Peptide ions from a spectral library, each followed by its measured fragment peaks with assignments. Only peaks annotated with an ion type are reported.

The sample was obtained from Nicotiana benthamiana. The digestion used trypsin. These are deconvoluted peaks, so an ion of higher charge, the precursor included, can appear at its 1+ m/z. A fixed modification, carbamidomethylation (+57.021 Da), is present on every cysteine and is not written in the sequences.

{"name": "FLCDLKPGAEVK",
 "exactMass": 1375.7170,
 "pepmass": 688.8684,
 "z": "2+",
 "mass_to_charge": [120.081, 129.102, 130.086, 133.043, 147.113, 233.165, 246.181, 261.160, 276.065, 355.161, 389.149, 421.190, 536.217, 600.336, 621.305, 649.299, 728.431, 841.517, 956.542, 1116.572, 1131.548, 1229.655, 1230.623, 1376.733],
 "h": [90, 78, 36, 33, 78, 122, 59, 46, 27, 18, 25, 18, 41, 154, 29, 22, 60, 45, 52, 254, 40, 64, 22, 999],
 "assignment": ["immonium F", "y1-H2O", "y1-NH3", "immonium C(cam)", "y1", "a2", "y2", "b2", "internal-CD", "internal-PGAE", "internal-LCD", "b3", "b4", "y6", "a5", "b5", "y7", "y8", "y9", "y10", "b10", "y11", "b11", "p"]}
Confidence: confident, 99%